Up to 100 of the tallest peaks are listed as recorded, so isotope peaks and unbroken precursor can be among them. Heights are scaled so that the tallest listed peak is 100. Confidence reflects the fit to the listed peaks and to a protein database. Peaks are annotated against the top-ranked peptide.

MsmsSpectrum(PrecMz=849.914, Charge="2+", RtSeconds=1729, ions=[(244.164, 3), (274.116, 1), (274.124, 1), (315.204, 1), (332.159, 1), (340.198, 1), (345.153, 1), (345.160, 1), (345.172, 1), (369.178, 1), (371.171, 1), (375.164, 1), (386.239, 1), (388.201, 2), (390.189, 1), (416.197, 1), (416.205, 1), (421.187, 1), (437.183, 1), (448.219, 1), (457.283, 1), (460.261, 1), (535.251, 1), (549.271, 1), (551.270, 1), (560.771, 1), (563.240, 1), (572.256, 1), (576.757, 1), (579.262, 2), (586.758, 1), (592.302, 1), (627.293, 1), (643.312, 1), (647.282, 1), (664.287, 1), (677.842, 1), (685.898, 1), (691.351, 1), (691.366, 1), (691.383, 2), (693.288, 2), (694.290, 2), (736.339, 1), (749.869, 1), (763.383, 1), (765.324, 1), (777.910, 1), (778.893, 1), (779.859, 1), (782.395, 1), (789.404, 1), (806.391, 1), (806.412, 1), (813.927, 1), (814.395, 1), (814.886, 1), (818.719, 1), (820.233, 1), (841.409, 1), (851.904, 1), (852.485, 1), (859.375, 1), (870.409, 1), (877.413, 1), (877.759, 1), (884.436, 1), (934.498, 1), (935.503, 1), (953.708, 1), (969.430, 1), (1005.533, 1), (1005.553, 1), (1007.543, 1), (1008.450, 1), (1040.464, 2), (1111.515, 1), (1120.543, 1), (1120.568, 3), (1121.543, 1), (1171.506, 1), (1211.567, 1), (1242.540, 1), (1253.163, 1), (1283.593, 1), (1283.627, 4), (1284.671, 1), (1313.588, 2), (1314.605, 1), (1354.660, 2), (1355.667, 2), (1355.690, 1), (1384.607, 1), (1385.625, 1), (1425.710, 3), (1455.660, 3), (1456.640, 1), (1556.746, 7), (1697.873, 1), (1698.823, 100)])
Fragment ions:
y2 244.164
y3 315.204
y4 386.239
y5 457.283
y7 691.383
y8 806.412
y9 934.498
y10 1005.533
y11 1120.568
y12 1283.627
y13 1354.660
y13^2 677.842
y14 1425.710
y15 1556.746
y16^2 814.395
b3 274.124
b4 345.160
b5 416.197
b6 579.262
b8 765.324
b10 1008.450
b11 1171.506
b12 1242.540
b13 1313.588
b14 1384.607
b15 1455.660
a5 388.201
a6 551.270
parent-17^2 841.409
parent 1698.823
int(MAAY) 437.183
y9 iso1 935.503
y13 iso1 1355.667
Interpretation: AAMAAYDAKN[+0.9840]YAAAAPK
Match probability: 99%
Close rivals: n/a
Mods: deamidation on N10
Formula: C75H115N19O24S
Calculated mass: 1697.8083 Da
Share of listed intensity explained: 78%
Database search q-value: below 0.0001
Measured neutral mass: 1697.813 Da

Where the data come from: Organism(s): Chryseobacterium nematophagum. Sample details: material: culture supernatant (secreted proteins); genotype: wild type; time: overnight culture; extract: TCA precipitation. Cleavage enzyme: trypsin. Instrument: timsTOF HT.